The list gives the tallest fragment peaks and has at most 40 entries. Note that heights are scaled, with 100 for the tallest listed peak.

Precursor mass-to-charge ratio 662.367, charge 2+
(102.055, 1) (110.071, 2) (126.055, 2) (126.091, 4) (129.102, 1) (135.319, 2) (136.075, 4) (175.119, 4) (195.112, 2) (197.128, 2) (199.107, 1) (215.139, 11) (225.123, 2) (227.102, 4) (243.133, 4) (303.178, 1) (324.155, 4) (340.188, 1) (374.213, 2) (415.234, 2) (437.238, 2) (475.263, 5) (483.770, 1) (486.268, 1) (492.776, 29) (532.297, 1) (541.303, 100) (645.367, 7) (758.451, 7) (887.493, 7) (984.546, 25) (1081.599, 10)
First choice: ELPPEIK(ac)TAQR
How sure: almost certain, 99%
Modified residues: acetylation on K7
Elemental formula: C58H98N16O19
Calculated monoisotopic mass: 1322.7194 Da
Matched intensity: 94%
Cleavages seen: 9 of 10
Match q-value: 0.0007
Measured neutral mass: 1322.719 Da
Order not fixed by the main ion series: E1-L2
Identified fragments: 175.119: y1, 303.178: y2, 374.213: y3, 475.263: y4, 645.367: y5, 758.451: y6, 887.493: y7, 984.546: y8, 492.776: y8²⁺, 1081.599: y9, 541.303: y9²⁺, 243.133: b2, 340.188: b3, 437.238: b4, 483.770: y8-H2O²⁺, 532.297: y9-H2O²⁺, 225.123: b2-H2O, 102.055: a1, 215.139: a2, 195.112: int. PP, 199.107: int. PE-CO, 227.102: int. PE, 324.155: int. PPE, 126.091: immonium K(ac)-NH3

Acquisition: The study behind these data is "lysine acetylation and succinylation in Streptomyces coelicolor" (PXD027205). Taxon: Streptomyces coelicolor. The study maps lysine acetylation and succinylation in Streptomyces coelicolor and tests how deleting the sirtuin-type deacylases CobB1 and CobB2 changes them. Wild type was profiled for the acetylome, and wild type, ∆SccobB1 and ∆SccobB2 were quantified in three biological replicates after antibody enrichment of acetylated or succinylated peptides. Recorded for this sample: strain: M145; material: mycelium cells; medium: TSB with 50 mM glucose; time: log phase, 2 days. Digestion of the proteins employed trypsin. Note that the data were acquired on Q Exactive HF-X with HCD fragmentation.